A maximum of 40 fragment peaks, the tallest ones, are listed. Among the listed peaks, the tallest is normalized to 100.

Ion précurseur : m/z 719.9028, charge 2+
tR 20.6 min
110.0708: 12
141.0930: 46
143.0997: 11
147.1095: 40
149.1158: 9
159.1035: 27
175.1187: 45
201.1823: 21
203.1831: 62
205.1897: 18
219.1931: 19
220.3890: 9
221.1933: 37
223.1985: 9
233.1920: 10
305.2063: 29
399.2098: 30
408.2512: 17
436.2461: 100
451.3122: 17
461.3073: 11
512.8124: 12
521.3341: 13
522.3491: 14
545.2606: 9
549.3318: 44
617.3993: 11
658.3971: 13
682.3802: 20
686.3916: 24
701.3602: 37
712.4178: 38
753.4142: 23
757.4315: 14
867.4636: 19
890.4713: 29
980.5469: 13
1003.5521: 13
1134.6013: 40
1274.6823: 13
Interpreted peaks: 451.31: y1 +K(itraq8); 522.35: y2 +A; 682.38: y3 +C(cam); 753.41: y4 +A; 890.47: y5 +H; 1003.55: y6 +I; 436.25: b1 +(itraq8)-M; 549.33: b2 +I; 686.39: b3 +H; 757.43: b4 +A; 408.25: a1; 521.33: a2; 658.40: a3; 110.07: imm H; 305.21: intact tag
Peptide: (itraq8)-MIHAC(cam)AK(itraq8) - almost certain, 99%
Theoretical neutral mass: 1437.8046 Da
Precursor error: -9.4 ppm
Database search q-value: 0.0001
Observed mass: 1437.791 Da
Peptide ends: one end was not made by the enzyme
Order taken from the database: none

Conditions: Sample from Penaeus vannamei. The sample was digested using trypsin. Spectra from Q Exactive HF.